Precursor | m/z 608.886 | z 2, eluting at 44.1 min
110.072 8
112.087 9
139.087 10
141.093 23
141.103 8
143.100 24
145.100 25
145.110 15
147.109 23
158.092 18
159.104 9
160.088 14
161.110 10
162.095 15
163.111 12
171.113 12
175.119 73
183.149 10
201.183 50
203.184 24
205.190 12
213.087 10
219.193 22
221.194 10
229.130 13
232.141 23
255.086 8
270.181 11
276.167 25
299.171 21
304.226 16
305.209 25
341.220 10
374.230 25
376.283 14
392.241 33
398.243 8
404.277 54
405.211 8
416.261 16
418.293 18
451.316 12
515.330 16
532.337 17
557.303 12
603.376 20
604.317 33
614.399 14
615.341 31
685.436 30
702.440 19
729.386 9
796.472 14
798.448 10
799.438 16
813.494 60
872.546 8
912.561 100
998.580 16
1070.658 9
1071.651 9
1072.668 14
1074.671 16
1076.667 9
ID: [iTRAQ8plex]-VQAVVAVAR (0.99)
PTMs: an iTRAQ 8-plex tag on the N-terminus
Monoisotopic mass: 1215.7606 Da
Bonds covered: 7 of 8
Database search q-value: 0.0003
Protein match: Spectrin beta chain, non-erythrocytic 1 (SPTBN1, Q01082)
Position in protein: 478-486
Matched peaks:
110.072 8 ?
112.087 9 Imm-R-NH3
139.087 10 ?
141.093 23 ?
141.103 8 ?
143.100 24 ?
145.100 25 ?
145.110 15 ?
147.109 23 ?
158.092 18 y1-NH3
159.104 9 ?
160.088 14 ?
161.110 10 ?
162.095 15 ?
163.111 12 ?
171.113 12 ?
175.119 73 y1
183.149 10 ?
201.183 50 ?
203.184 24 ?
205.190 12 ?
213.087 10 ?
219.193 22 ?
221.194 10 ?
229.130 13 y2-NH3
232.141 23 ?
255.086 8 ?
270.181 11 AVV internal
276.167 25 ?
299.171 21 QAV internal
304.226 16 ?
305.209 25 ?
341.220 10 AVVA internal
374.230 25 ?
376.283 14 a1
392.241 33 ?
398.243 8 ?
404.277 54 b1
405.211 8 ?
416.261 16 y4
418.293 18 ?
451.316 12 ?
515.330 16 y5
532.337 17 b2
557.303 12 ?
603.376 20 b3
604.317 33 ?
614.399 14 y6
615.341 31 ?
685.436 30 y7
702.440 19 b4
729.386 9 ?
796.472 14 y8-NH3
798.448 10 ?
799.438 16 ?
813.494 60 y8
872.546 8 b6
912.561 100 ?
998.580 16 ?
1070.658 9 ?
1071.651 9 ?
1072.668 14 ?
1074.671 16 ?
1076.667 9 ?

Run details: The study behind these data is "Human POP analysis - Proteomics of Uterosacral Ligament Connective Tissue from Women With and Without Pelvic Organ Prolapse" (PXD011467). Organism(s): Homo sapiens. Sample details: material: uterosacral ligament connective tissue. Digested with trypsin. The measurements were made on Q Exactive.